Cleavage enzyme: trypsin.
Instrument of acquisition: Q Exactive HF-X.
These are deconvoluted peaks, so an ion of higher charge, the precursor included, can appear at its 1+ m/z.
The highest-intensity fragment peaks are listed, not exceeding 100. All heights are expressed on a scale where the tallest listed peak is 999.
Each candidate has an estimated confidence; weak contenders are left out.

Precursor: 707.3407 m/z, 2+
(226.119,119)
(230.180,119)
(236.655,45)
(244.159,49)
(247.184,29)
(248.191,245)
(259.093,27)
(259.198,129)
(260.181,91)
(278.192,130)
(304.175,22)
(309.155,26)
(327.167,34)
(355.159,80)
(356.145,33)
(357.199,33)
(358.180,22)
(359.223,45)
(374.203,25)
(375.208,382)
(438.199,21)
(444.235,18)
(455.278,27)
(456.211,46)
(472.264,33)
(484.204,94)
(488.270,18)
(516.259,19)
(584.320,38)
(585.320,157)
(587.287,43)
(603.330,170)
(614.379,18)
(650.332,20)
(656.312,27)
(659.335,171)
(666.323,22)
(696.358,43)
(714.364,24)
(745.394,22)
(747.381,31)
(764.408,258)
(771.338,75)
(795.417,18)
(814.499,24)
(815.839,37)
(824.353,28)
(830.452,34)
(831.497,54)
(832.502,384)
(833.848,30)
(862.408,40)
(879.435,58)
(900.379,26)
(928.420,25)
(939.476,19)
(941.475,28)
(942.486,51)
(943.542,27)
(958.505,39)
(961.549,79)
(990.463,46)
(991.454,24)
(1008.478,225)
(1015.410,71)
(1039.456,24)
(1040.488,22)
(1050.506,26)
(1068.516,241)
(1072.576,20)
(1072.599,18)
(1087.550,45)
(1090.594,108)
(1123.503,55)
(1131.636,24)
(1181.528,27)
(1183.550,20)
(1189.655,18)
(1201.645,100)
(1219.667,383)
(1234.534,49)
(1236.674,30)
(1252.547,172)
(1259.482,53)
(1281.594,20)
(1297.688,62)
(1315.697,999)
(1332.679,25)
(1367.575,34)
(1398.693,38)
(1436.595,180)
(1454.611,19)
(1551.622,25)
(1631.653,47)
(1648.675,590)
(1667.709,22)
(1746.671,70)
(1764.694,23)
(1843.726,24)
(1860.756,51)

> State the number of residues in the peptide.
The peptide has 12 residues.

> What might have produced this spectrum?
GS(+79.97)VEEPK(+4.03)PEEPK(+4.03) - 99%

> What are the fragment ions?
832.502 y7, 248.191 y2, 1068.516 b10-H3PO4, 603.330 y5, 585.320 y5-H2O, 230.180 y2-H2O, 226.119 b3-H3PO4, 1090.594 y9, 484.204 b5-H3PO4, 355.159 b4-H3PO4, 961.549 y8, 359.223 y3-H2O, 356.145 internal EEP, 943.542 y8-H2O, 814.499 y7-H2O, 1072.576 y9-H2O, 939.476 b9-H3PO4, 488.270 y4-H2O, 1189.655 y10

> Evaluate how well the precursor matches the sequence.
Against the calculated m/z of 707.3411, the error is -0.5 ppm.